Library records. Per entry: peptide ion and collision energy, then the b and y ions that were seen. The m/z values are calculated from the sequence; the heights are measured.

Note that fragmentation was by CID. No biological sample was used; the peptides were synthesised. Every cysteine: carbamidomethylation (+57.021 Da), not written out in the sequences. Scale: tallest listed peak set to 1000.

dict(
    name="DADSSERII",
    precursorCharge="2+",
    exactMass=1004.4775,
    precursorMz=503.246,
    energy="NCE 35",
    MZ=[187.071, 245.186, 302.098, 352.701, 381.157, 389.130, 401.287, 410.214, 437.699, 445.733, 476.162, 530.330, 605.205, 617.362, 704.394, 761.306, 819.421, 874.390],
    y=[325, 168, 378, 27, 94, 351, 360, 226, 857, 65, 255, 382, 73, 507, 573, 375, 574, 1000],
    annotation=["b2", "y2", "b3", "y6(2+)", "b7(2+)", "b4", "y3", "y7(2+)", "b8(2+)", "y8(2+)", "b5", "y4", "b6", "y5", "y6", "b7", "y7", "b8"]
)

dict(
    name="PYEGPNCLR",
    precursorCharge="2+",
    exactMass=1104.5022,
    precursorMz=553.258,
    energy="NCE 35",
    MZ=[175.119, 261.123, 288.203, 330.168, 358.679, 390.166, 423.200, 447.187, 448.234, 504.732, 544.240, 562.277, 658.283, 659.329, 716.351, 818.314, 845.393, 931.398, 1008.457],
    y=[16, 314, 27, 5, 8, 313, 14, 98, 51, 68, 248, 11, 11, 244, 795, 6, 1000, 30, 146],
    annotation=["y1", "b2", "y2", "y5(2+)", "y6(2+)", "b3", "y7(2+)", "b4", "y3", "y8(2+)", "b5", "y4", "b6", "y5", "y6", "b7", "y7", "b8", "y8"]
)

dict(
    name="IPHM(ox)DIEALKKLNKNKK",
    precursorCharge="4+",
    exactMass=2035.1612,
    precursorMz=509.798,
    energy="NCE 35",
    MZ=[147.113, 173.120, 195.129, 211.134, 211.144, 248.123, 248.829, 259.176, 275.208, 291.527, 305.636, 316.198, 334.226, 348.203, 362.178, 371.920, 389.251, 395.599, 426.700, 431.573, 436.787, 438.614, 462.218, 469.267, 476.308, 495.238, 500.835, 517.346, 557.377, 563.662, 587.994, 592.896, 609.349, 610.265, 631.389, 641.700, 646.855, 657.417, 703.397, 723.349, 744.473, 760.419, 771.472, 824.466, 844.990, 852.392, 872.568, 881.488, 923.429, 945.535, 1000.663, 1036.513, 1164.608, 1184.784],
    y=[22, 4, 4, 88, 88, 5, 6, 10, 12, 9, 34, 21, 6, 104, 9, 42, 63, 232, 42, 26, 350, 56, 49, 31, 294, 145, 1000, 8, 164, 170, 149, 420, 768, 379, 557, 275, 55, 301, 18, 32, 21, 7, 28, 11, 21, 47, 35, 3, 13, 1, 4, 3, 1, 1],
    annotation=["y1", "y4(3+)", "y3(2+)", "y5(3+)", "b2", "b4(2+)", "y6(3+)", "y4(2+)", "y2", "y7(3+)", "b5(2+)", "y5(2+)", "y8(3+)", "b3", "b6(2+)", "y9(3+)", "y3", "y10(3+)", "b7(2+)", "b11(3+)", "y7(2+)", "y11(3+)", "b8(2+)", "b12(3+)", "y12(3+)", "b4", "y8(2+)", "y4", "y9(2+)", "y14(3+)", "b15(3+)", "y10(2+)", "y15(3+)", "b5", "y5", "y16(3+)", "b11(2+)", "y11(2+)", "b12(2+)", "b6", "y6", "b13(2+)", "y13(2+)", "b14(2+)", "y14(2+)", "b7", "y7", "b15(2+)", "b8", "b16(2+)", "y8", "b9", "b10", "y10"]
)

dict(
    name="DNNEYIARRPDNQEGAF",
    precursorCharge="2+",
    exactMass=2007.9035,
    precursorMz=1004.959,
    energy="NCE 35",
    MZ=[294.145, 344.120, 423.187, 473.163, 517.239, 551.246, 566.778, 595.289, 615.305, 665.289, 672.818, 687.350, 729.840, 749.310, 768.881, 780.316, 793.869, 820.347, 833.403, 858.390, 877.369, 886.901, 890.424, 922.420, 947.446, 976.448, 1033.470, 1132.549, 1189.571, 1229.602, 1260.608, 1344.629, 1373.692, 1458.672, 1536.755, 1586.731, 1665.798],
    y=[1, 5, 6, 12, 2, 5, 22, 6, 125, 95, 388, 7, 17, 6, 154, 13, 39, 6, 19, 200, 37, 21, 37, 73, 1000, 36, 39, 30, 5, 26, 5, 88, 2, 1, 1, 1, 1],
    annotation=["y3", "b3", "y4", "b4", "y9(2+)", "y5", "b9(2+)", "y10(2+)", "b10(2+)", "y6", "b11(2+)", "y12(2+)", "b12(2+)", "b6", "y13(2+)", "y7", "b13(2+)", "b7", "y14(2+)", "b14(2+)", "y8", "b15(2+)", "y15(2+)", "b16(2+)", "y16(2+)", "b8", "y9", "b9", "y10", "b10", "y11", "b11", "y12", "b12", "y13", "b13", "y14"]
)

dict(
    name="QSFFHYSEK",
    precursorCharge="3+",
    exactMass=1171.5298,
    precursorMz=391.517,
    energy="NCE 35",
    MZ=[147.113, 182.097, 216.098, 263.629, 276.155, 324.150, 332.158, 363.166, 363.187, 405.682, 405.693, 449.198, 479.227, 510.235, 513.719, 522.743, 526.251, 647.294, 663.310, 810.357, 810.378, 957.446],
    y=[38, 1, 10, 8, 8, 28, 337, 51, 51, 1000, 1000, 5, 513, 5, 95, 154, 138, 2, 13, 3, 3, 1],
    annotation=["y1", "y3(2+)", "b2", "y4(2+)", "y2", "b5(2+)", "y5(2+)", "b3", "y3", "b6(2+)", "y6(2+)", "b7(2+)", "y7(2+)", "b4", "b8(2+)", "y8(2+)", "y4", "b5", "y5", "b6", "y6", "y7"]
)

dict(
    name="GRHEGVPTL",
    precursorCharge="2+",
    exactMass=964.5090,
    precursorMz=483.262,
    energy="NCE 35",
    MZ=[214.130, 233.150, 269.130, 318.664, 330.202, 351.189, 367.191, 376.701, 417.714, 429.271, 454.751, 537.253, 615.335, 636.321, 733.374, 752.394, 834.422, 908.495],
    y=[12, 44, 4, 15, 697, 42, 116, 2, 310, 16, 5, 19, 8, 1000, 5, 11, 7, 1],
    annotation=["b2", "y2", "b5(2+)", "b6(2+)", "y3", "b3", "b7(2+)", "y7(2+)", "b8(2+)", "y4", "y8(2+)", "b5", "y6", "b6", "b7", "y7", "b8", "y8"]
)